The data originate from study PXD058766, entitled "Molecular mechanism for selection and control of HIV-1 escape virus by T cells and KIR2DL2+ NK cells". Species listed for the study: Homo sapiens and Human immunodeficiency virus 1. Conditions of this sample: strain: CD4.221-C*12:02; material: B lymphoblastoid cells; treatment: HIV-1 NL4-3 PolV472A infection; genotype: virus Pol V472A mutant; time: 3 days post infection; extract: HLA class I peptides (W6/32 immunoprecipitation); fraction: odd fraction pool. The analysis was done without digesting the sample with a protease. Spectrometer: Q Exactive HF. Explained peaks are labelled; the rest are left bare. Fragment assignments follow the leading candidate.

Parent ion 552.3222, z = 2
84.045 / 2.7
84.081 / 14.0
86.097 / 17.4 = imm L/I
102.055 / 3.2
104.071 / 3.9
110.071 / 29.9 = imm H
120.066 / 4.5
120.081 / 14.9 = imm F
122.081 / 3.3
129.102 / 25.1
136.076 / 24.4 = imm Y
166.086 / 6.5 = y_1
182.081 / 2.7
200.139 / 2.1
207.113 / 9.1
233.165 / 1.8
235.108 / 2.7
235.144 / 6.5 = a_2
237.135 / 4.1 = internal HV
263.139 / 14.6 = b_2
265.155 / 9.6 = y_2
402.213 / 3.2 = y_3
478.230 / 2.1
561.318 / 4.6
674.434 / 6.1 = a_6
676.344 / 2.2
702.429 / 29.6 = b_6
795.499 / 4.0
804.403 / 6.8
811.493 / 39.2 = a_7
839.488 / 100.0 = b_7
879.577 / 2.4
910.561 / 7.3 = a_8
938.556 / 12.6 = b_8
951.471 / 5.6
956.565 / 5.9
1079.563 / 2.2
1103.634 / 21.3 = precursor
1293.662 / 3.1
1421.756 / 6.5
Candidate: VYRLLGHVF, tentative, 40%; else YVIRAVHVF, doubtful, 35%; else other, doubtful, 25%
Probable co-eluting peptide: YAKDVKFGADARALM/3 at m/z 552.62, with b_2 = 235.108; b_4 = 478.230; y_5 = 561.318; y_6 = 676.344; y_8 = 804.403; y_9 = 951.471; y_10 = 1079.563; y_12 = 1293.662; y_13 = 1421.756